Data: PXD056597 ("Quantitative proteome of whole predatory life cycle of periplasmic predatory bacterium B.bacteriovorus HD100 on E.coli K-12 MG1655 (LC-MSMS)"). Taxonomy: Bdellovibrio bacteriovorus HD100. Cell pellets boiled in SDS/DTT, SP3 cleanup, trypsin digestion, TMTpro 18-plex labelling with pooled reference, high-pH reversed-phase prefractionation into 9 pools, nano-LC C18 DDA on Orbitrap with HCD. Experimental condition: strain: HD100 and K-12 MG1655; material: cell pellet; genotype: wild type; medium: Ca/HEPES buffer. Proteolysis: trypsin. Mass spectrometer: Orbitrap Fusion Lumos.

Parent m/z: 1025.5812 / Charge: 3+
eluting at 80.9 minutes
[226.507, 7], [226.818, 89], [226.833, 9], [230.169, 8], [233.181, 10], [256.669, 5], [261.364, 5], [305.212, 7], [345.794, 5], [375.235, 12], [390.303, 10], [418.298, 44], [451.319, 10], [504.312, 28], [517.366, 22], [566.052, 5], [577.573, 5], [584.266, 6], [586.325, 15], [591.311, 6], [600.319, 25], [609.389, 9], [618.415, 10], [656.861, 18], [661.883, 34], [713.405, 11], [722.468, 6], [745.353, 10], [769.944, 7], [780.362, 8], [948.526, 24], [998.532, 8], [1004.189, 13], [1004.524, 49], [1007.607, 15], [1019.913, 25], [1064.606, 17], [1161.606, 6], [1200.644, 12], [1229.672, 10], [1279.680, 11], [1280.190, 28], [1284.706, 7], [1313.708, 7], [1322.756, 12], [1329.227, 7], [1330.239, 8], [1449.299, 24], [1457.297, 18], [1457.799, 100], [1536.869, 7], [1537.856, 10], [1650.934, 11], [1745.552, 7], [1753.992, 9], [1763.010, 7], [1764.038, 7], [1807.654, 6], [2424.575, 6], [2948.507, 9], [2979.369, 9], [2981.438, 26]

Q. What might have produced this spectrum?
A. [TMTpro]-LVTGGTDNHLILVDLSDREITGK[TMTpro]
ID confidence: confident

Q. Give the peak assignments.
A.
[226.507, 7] [none], [226.818, 89] [none], [226.833, 9] [none], [230.169, 8] [none], [233.181, 10] [none], [256.669, 5] [none], [261.364, 5] [none], [305.212, 7] [cleaved tag], [345.794, 5] [none], [375.235, 12] [none], [390.303, 10] [a1], [418.298, 44] [b1], [451.319, 10] [y1], [504.312, 28] [y6++], [517.366, 22] [b2], [566.052, 5] [none], [577.573, 5] [none], [584.266, 6] [none], [586.325, 15] [none], [591.311, 6] [b9-H2O++], [600.319, 25] [b9++], [609.389, 9] [y3], [618.415, 10] [b3], [656.861, 18] [b10++], [661.883, 34] [y9++], [713.405, 11] [b11++], [722.468, 6] [y4], [745.353, 10] [none], [769.944, 7] [b12++], [780.362, 8] [none], [948.526, 24] [b7], [998.532, 8] [none], [1004.189, 13] [none], [1004.524, 49] [none], [1007.607, 15] [y6], [1019.913, 25] [precursor-NH3+++], [1064.606, 17] [none], [1161.606, 6] [none], [1200.644, 12] [y19++], [1229.672, 10] [none], [1279.680, 11] [y21++], [1280.190, 28] [y21++ isotope], [1284.706, 7] [none], [1313.708, 7] [none], [1322.756, 12] [y9], [1329.227, 7] [y22++], [1330.239, 8] [none], [1449.299, 24] [none], [1457.297, 18] [none], [1457.799, 100] [none], [1536.869, 7] [y11], [1537.856, 10] [none], [1650.934, 11] [none], [1745.552, 7] [none], [1753.992, 9] [none], [1763.010, 7] [y13], [1764.038, 7] [none], [1807.654, 6] [none], [2424.575, 6] [none], [2948.507, 9] [none], [2979.369, 9] [none], [2981.438, 26] [none]

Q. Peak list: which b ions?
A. b1, b2, b3, b7, b9, b10, b11 and b12.